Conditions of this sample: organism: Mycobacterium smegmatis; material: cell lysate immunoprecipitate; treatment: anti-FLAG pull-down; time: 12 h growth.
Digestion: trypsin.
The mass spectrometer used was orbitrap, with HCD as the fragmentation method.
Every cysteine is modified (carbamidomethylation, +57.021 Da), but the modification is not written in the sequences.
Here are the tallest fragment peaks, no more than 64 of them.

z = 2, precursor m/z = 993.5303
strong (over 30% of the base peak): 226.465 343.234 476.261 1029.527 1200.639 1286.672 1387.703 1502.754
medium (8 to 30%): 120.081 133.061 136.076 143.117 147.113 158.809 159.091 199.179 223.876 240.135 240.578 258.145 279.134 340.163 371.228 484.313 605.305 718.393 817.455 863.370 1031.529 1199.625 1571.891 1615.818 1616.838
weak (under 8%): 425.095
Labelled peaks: y4 at 476.261, y5 +E at 605.305, y6 +L at 718.393, y7 +V at 817.455, y9 +PD at 1029.527, y11 +GL at 1199.625, y12 +S at 1286.672, y13 +T at 1387.703, y14 +D at 1502.754, y15 +L at 1615.818, b3 +LSG at 258.145, b4 +L at 371.228, b5 +L at 484.313, b3-H2O at 240.135, a4 at 343.234, Imm-F at 120.081, y11 isotope at 1200.639
ID: LSGLLDTSGLPDVLEPFGR
ID confidence: 99%
Formula: C89H144N22O29
Calculated mass: 1985.0470 Da
Precursor mass error: -0.5 ppm
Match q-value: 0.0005
Residues whose order the peaks leave open: L1-G3, G9-L10, P11-D12, P16-R19